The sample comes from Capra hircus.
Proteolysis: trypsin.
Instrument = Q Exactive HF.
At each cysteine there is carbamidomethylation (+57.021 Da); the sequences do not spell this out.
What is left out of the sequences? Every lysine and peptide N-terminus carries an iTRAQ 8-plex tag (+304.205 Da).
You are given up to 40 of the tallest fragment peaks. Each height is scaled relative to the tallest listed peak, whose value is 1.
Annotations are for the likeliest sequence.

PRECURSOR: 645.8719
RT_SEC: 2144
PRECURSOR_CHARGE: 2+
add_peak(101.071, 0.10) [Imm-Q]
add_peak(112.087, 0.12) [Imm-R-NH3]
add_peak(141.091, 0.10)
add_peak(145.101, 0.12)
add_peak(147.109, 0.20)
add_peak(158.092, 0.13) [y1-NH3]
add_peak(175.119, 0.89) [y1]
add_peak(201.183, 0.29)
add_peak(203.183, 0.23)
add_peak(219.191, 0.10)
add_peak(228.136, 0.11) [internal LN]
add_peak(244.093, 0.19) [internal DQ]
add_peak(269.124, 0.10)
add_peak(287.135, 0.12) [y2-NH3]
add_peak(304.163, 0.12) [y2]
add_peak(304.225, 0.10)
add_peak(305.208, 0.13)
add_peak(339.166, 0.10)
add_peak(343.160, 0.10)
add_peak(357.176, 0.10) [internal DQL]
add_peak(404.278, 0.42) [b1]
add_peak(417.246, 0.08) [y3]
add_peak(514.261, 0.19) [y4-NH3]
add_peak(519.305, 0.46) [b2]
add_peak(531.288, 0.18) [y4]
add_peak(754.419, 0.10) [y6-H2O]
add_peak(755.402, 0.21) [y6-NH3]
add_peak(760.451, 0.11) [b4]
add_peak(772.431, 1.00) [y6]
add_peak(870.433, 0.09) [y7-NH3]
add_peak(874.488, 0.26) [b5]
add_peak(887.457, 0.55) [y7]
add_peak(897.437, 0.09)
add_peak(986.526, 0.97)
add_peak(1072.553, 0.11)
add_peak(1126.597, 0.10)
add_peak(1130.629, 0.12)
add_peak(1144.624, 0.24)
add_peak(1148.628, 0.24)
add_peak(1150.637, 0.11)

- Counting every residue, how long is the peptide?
  8 residues in total.

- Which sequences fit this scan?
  {"VDQLNLER": "probable, 90%"}

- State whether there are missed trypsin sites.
  No missed cleavages.

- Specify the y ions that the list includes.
  y1, y2, y3, y4, y6 and y7.

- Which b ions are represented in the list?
  b1, b2, b4 and b5.